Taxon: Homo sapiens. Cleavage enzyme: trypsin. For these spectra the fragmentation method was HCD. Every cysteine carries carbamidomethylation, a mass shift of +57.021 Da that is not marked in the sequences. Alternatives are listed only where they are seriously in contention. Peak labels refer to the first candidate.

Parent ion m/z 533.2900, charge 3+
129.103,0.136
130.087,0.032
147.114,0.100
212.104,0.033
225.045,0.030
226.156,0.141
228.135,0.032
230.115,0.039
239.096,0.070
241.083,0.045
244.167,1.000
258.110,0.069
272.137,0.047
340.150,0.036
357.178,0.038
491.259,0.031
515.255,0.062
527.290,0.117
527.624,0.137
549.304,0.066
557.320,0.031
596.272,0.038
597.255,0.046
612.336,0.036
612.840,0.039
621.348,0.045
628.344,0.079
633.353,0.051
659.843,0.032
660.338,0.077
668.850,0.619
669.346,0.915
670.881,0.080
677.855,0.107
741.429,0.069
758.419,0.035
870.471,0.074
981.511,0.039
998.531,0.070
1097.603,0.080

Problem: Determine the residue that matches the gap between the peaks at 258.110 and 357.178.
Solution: For a gap of 99.068, the match is valine (V), with residue mass 99.068.

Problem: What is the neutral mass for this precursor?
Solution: 1596.848 Da, which is the difference m/z − 1.00728 multiplied by 3.

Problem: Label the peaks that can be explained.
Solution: 147.114 y1, 244.167 y2, 758.419 y6, 557.320 y9^2, 621.348 y10^2, 670.881 y11^2, 258.110 b2, 357.178 b3, 677.855 b11^2, 129.103 y1-H2O, 130.087 y1-NH3, 226.156 y2-H2O, 612.840 y10-NH3^2, 241.083 b2-NH3, 340.150 b3-NH3, 596.272 b5-H2O, 597.255 b5-NH3, 668.850 b11-H2O^2, 669.346 b11-NH3^2, 230.115 a2, 527.290 precursor-H2O^3, 228.135 internal-VQ, 272.137 internal-DR, 527.624 precursor-H2O^3 13C

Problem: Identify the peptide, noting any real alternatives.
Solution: QEVQELLKDRDPK
Posterior probability: 90%
Could also be: none

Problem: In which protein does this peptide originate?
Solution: Cytochrome P450 4F12 (CYP4F12, Q9HCS2), residues 356 to 368.

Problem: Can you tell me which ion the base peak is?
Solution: For m/z 244.167, the assignment is y2: the last 2 residues (PK), charge 1+.